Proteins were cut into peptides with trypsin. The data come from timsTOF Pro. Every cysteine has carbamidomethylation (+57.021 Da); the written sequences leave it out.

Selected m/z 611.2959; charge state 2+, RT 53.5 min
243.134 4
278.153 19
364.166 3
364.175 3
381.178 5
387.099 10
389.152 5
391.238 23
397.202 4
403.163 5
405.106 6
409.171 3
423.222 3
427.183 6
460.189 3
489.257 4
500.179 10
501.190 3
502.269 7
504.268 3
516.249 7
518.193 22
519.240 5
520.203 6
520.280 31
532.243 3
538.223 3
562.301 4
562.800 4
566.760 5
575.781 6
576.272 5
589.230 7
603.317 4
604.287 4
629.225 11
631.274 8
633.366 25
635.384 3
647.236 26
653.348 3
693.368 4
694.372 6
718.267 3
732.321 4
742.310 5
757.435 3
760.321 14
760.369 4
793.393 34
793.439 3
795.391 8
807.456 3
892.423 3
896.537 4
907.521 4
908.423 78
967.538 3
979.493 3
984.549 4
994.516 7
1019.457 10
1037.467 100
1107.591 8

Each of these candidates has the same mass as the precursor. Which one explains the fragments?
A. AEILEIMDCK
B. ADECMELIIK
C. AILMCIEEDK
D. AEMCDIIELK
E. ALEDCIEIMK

E.

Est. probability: 99%
Fragment assignments: 278.153 (y2) | 391.238 (y3) | 520.280 (y4) | 633.366 (y5) | 793.393 (y6) | 397.202 (y6++) | 908.423 (y7) | 1037.467 (y8) | 519.240 (y8++) | 575.781 (y9++) | 589.230 (b5) | 502.269 (y4-H2O) | 1019.457 (y8-H2O) | 243.134 (int(LE)) | 387.099 (int(EDC-H2O)) | 389.152 (int(DCI)) | 403.163 (int(CIE)) | 405.106 (int(EDC)) | 516.249 (int(CIEI)) | 518.193 (int(LEDC))